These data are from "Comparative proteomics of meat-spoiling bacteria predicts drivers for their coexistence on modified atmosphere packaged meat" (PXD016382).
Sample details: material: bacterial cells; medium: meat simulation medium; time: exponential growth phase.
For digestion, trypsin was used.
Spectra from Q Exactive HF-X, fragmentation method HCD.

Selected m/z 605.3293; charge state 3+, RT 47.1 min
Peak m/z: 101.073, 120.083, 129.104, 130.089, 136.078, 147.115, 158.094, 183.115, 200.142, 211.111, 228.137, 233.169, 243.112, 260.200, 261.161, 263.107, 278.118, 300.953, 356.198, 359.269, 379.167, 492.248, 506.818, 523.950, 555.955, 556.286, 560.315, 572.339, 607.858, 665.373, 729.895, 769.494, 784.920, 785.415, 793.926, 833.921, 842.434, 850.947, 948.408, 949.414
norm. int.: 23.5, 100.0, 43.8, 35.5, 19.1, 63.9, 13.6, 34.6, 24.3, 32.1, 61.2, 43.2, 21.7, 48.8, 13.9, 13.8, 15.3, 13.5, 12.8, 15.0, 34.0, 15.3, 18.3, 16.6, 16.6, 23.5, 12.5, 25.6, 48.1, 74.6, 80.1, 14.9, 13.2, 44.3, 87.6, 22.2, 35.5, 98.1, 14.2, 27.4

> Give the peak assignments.
147.115	y1 +K
260.200	y2 +L
359.269	y3 +V
769.494	y7
506.818	y9²⁺ +SR
572.339	y10²⁺ +M
607.858	y11²⁺ +A
665.373	y12²⁺ +D
729.895	y13²⁺ +E
793.926	y14²⁺ +Q
850.947	y15²⁺ +N
228.137	b2 +IN
356.198	b3 +Q
129.104	y1-H2O
130.089	y1-NH3
784.920	y14-H2O²⁺
785.415	y14-NH3²⁺
842.434	y15-NH3²⁺
211.111	b2-NH3
200.142	a2
243.112	int. NQ
101.073	Q immonium

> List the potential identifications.
INQEDAMSRPIAEVLK - firm, 99%

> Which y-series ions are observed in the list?
y1, y2, y3, y7, y9, y10, y11, y12, y13, y14 and y15.

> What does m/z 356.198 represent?
Peak at m/z 356.198, assigned b3: the first 3 residues (INQ), charge 1+.

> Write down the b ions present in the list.
b2 and b3.

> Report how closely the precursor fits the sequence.
The calculated value is m/z 605.3207, and the resulting error is +14.1 ppm.